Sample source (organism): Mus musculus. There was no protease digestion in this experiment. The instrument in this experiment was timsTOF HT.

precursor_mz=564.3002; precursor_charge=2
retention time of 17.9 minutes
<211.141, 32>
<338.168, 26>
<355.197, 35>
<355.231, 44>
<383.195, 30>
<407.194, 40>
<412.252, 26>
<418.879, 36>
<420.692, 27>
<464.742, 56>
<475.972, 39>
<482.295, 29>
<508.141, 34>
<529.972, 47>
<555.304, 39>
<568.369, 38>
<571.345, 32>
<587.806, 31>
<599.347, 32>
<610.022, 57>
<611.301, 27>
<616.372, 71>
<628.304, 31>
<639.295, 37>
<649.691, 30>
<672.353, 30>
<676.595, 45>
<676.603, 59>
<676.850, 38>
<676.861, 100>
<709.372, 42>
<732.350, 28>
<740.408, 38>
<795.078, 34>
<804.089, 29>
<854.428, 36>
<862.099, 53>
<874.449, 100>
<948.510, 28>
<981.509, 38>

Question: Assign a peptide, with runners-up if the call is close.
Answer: GPVEEVKELQ (confident)

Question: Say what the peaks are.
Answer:
355.197,a4+
383.195,b4+
555.304,p-H2O++
599.347,y5-NH3+
611.301,b6+
616.372,y5+
874.449,y7+
981.509,b9+

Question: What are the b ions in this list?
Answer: b4, b6 and b9.

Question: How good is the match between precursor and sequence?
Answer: m/z (calc) = 564.3008; error = -1.0 ppm.

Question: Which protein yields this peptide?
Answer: Cathepsin D (Ctsd, P18242), residues 301 to 310 (not unique: other genes encoding it, 1).